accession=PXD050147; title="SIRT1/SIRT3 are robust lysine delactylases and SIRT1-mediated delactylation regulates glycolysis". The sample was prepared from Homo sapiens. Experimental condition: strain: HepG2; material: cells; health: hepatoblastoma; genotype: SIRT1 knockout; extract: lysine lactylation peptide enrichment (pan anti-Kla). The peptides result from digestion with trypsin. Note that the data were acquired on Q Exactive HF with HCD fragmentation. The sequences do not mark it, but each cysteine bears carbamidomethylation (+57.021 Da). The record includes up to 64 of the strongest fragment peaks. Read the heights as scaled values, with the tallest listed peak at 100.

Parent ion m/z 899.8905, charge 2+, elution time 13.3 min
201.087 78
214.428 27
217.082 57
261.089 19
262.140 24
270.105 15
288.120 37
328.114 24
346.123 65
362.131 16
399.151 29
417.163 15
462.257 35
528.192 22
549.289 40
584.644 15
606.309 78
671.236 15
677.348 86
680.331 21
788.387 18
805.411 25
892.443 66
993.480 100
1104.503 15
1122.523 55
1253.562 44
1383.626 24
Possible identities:
1. AESEEMETSQAGSK(+72.02)DK, medium, 75%
Precursor neutral mass: 1797.766 Da
Explained peaks: y9 993.480, y6 677.348, y5 606.309, b2 201.087, y8 892.443, int. ESE 346.123, int. ES 217.082, y10 1122.523, y11 1253.562, y4 549.289, b3 288.120, y3 462.257, b4-H2O 399.151, y7 805.411, int. ESE-H2O 328.114, y2 262.140, b5-H2O 528.192, int. EM 261.089, y7-NH3 788.387, b4 417.163, y10-H2O 1104.503, b3-H2O 270.105